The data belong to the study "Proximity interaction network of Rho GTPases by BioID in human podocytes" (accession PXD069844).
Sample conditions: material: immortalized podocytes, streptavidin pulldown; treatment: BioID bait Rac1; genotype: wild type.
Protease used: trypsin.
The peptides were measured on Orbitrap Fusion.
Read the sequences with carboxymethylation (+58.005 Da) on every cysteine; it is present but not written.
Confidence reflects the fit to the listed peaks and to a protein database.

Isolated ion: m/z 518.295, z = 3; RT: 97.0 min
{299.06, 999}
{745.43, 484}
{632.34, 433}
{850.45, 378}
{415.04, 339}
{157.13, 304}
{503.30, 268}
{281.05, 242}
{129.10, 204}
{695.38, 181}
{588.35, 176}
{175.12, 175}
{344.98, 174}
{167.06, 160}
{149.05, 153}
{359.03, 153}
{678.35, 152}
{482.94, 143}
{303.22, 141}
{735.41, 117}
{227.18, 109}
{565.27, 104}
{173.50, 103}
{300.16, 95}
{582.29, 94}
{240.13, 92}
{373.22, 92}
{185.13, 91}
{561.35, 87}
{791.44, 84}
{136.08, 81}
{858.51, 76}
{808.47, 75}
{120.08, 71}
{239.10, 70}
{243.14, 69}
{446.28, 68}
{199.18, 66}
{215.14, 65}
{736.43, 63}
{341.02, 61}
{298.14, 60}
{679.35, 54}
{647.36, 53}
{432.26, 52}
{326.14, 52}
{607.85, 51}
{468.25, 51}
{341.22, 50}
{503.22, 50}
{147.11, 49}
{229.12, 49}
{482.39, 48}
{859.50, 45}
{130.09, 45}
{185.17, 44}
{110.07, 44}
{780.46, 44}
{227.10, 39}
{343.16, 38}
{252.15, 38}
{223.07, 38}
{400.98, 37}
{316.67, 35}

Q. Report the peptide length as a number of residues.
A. Number of residues: 13.

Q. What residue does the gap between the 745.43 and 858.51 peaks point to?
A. Observed 113.08, residue mass 113.08, matched to leucine or isoleucine (L/I).

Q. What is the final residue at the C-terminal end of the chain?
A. Arginine (R).

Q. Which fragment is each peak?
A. y6 745.43, y5 632.34, y4 503.30, b6 695.38, y1 175.12, b6-NH3 678.35, y2 303.22, b5-NH3 565.27, b5 582.29, b2 240.13, y6++ 373.22, b7-NH3 791.44, y7 858.51, b7 808.47, y3 432.26, y10++ 607.85, b4 468.25, internal NLL 341.22, internal VEN 343.16, y4++ 252.15, y5++ 316.67

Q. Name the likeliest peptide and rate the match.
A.
* (-17.03)-QKVENLLLEAEKR | near certain, 99%

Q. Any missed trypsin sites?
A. The chain stayed uncut after K2 and K12, which makes 2.

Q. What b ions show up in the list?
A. b2, b4, b5, b6 and b7.

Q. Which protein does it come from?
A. Rho-associated protein kinase 2 (ROCK2, O75116), residues 748 to 760.

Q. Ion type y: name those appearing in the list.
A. y1, y2, y3, y4, y5, y6, y7 and y10.